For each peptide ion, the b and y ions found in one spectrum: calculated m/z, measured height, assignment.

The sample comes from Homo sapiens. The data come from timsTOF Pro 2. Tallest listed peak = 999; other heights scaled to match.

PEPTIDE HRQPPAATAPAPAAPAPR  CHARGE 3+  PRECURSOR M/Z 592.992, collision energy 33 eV
260.143 <723> [b4²⁺]
272.172 <691> [y2]
343.209 <374> [y3]
344.188 <551> [b6²⁺]
379.706 <674> [b7²⁺]
422.226 <419> [b3]
424.243 <682> [y9²⁺]
430.230 <547> [b8²⁺]
440.262 <650> [y4]
459.761 <600> [y10²⁺]
465.749 <621> [b9²⁺]
511.299 <485> [y5]
519.279 <407> [b4]
582.336 <440> [y6]
669.357 <329> [b14²⁺]
679.389 <699> [y7]
687.369 <378> [b6]
750.426 <682> [y8]
753.402 <234> [b16²⁺]
758.406 <469> [b7]
847.478 <999> [y9]
859.453 <399> [b8]
918.516 <641> [y10]
930.490 <354> [b9]
1019.563 <350> [y11]

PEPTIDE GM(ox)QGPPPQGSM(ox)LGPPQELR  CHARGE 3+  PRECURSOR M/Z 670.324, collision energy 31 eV
205.064 <760> [b2]
487.197 <251> [b5]
642.357 <703> [y5]
681.302 <555> [b7]
713.361 <999> [y13²⁺]
739.410 <350> [y6]
761.888 <798> [y14²⁺]
796.431 <358> [y7]
810.414 <863> [y15²⁺]
866.383 <469> [b9]
909.515 <201> [y8]
1100.450 <362> [b11]
1200.604 <419> [y11]

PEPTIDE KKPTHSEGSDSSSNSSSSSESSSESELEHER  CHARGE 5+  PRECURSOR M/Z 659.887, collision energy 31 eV
441.220 <307> [y3]
570.263 <401> [y4]
577.775 <257> [b11²⁺]
592.357 <312> [b5]
601.768 <449> [y10²⁺]
621.291 <458> [b12²⁺]
645.284 <325> [y11²⁺]
664.807 <545> [b13²⁺]
679.389 <426> [b6]
683.347 <364> [y5]
709.805 <209> [y12²⁺]
721.829 <999> [b14²⁺]
753.321 <229> [y13²⁺]
796.837 <433> [y14²⁺]
808.861 <227> [b16²⁺]
812.390 <213> [y6]
840.353 <497> [y15²⁺]
883.869 <213> [y16²⁺]
899.422 <188> [y7]
927.385 <195> [y17²⁺]
984.407 <197> [y18²⁺]
1028.464 <598> [y8]
1115.496 <231> [y9]
1289.560 <197> [y11]

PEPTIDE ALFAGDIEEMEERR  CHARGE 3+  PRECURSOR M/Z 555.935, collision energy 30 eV
332.197 <290> [b3]
360.677 <318> [y5²⁺]
425.198 <245> [y6²⁺]
460.255 <289> [b5]
460.263 <370> [y3]
489.719 <105> [y7²⁺]
546.261 <464> [y8²⁺]
603.775 <186> [y9²⁺]
632.285 <345> [y10²⁺]
667.804 <361> [y11²⁺]
741.338 <999> [y12²⁺]
797.880 <299> [y13²⁺]
978.431 <370> [y7]

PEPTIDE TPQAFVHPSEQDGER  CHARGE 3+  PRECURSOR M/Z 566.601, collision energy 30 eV
361.183 <757> [y3]
391.203 <698> [b7²⁺]
398.203 <743> [b4]
459.202 <278> [y8²⁺]
476.210 <497> [y4]
545.272 <420> [b5]
604.269 <588> [y5]
644.340 <543> [b6]
650.799 <999> [y11²⁺]
669.310 <679> [b12²⁺]
686.318 <625> [y12²⁺]
733.311 <611> [y6]
750.347 <743> [y13²⁺]
762.342 <269> [b14²⁺]
781.399 <493> [b7]
820.343 <461> [y7]
917.396 <365> [y8]
1054.455 <397> [y9]
1153.523 <401> [y10]

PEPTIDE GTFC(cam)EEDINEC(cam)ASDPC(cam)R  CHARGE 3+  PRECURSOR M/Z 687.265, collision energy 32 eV
547.229 <896> [y4]
668.766 <617> [y11²⁺]
705.298 <999> [y6]
839.288 <400> [b7]
865.329 <400> [y7]
877.824 <514> [y14²⁺]
952.372 <514> [b8]

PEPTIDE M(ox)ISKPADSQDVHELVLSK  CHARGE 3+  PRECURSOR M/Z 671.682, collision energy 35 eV
234.145 <540> [y2]
261.127 <203> [b2]
347.229 <495> [y3]
348.159 <439> [b3]
413.245 <495> [y7²⁺]
446.297 <439> [y4]
462.779 <550> [y8²⁺]
545.248 <527> [b10²⁺]
559.381 <439> [y5]
573.307 <976> [b5]
594.782 <511> [b11²⁺]
663.311 <570> [b12²⁺]
688.424 <272> [y6]
727.833 <999> [b13²⁺]
769.396 <714> [y14²⁺]
784.375 <468> [b14²⁺]
825.483 <373> [y7]
833.444 <164> [y15²⁺]
833.909 <354> [b15²⁺]
846.403 <308> [b8]
876.960 <432> [y16²⁺]
1039.578 <318> [y9]
1089.488 <246> [b10]

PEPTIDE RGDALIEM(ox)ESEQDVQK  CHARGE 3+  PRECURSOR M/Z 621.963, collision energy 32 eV
400.194 <585> [b4]
451.724 <753> [b8²⁺]
481.725 <458> [y8²⁺]
489.267 <304> [y4]
513.278 <999> [b5]
555.243 <537> [y9²⁺]
624.282 <775> [b11²⁺]
626.362 <656> [b6]
755.405 <246> [b7]
859.388 <713> [b15²⁺]
902.440 <427> [b8]
962.443 <533> [y8]
1031.483 <194> [b9]

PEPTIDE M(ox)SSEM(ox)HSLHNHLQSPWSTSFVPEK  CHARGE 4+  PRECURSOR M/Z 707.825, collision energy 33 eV
373.208 <343> [y3]
472.277 <343> [y4]
589.298 <999> [y10²⁺]
619.345 <220> [y5]
632.814 <334> [y11²⁺]
662.264 <476> [b11²⁺]
706.377 <619> [y6]
718.806 <541> [b12²⁺]
735.244 <532> [b6]
782.835 <526> [b13²⁺]
807.425 <597> [y7]
826.351 <851> [b14²⁺]
894.457 <724> [y8]
967.917 <399> [b16²⁺]
1080.536 <322> [y9]
1177.589 <226> [y10]

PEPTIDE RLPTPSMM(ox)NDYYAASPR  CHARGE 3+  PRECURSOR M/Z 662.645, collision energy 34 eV
359.204 <228> [y3]
430.241 <261> [y4]
468.293 <436> [b4]
501.278 <565> [y5]
580.265 <445> [b10²⁺]
602.259 <292> [y10²⁺]
652.378 <399> [b6]
664.341 <999> [y6]
743.329 <343> [b12²⁺]
759.821 <335> [y13²⁺]
778.847 <327> [b13²⁺]
783.418 <145> [b7]
827.405 <320> [y7]
857.882 <217> [b15²⁺]
930.454 <174> [b8]
942.432 <211> [y8]
1056.474 <273> [y9]
1159.523 <116> [b10]

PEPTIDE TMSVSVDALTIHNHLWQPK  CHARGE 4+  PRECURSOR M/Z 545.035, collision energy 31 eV
244.166 <598> [y2]
320.127 <802> [b3]
530.278 <551> [y8²⁺]
586.820 <512> [y9²⁺]
637.344 <858> [y10²⁺]
671.388 <359> [y5]
729.404 <504> [y12²⁺]
808.446 <504> [y6]
836.452 <999> [y14²⁺]
879.968 <662> [y15²⁺]
922.489 <572> [y7]
1059.548 <354> [y8]

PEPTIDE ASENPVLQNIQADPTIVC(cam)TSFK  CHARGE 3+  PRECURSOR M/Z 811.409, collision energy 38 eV
402.162 <999> [b4]
526.776 <876> [y9²⁺]
598.283 <570> [b6]
642.292 <723> [y5]
741.360 <605> [y6]
797.401 <717> [y14²⁺]
917.972 <852> [y16²⁺]
1052.545 <493> [y9]
1238.609 <364> [y11]

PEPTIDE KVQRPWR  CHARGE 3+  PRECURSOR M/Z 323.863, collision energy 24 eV
361.198 <173> [y2]
371.709 <252> [y5²⁺]
421.243 <999> [y6²⁺]
458.251 <596> [y3]
614.352 <154> [y4]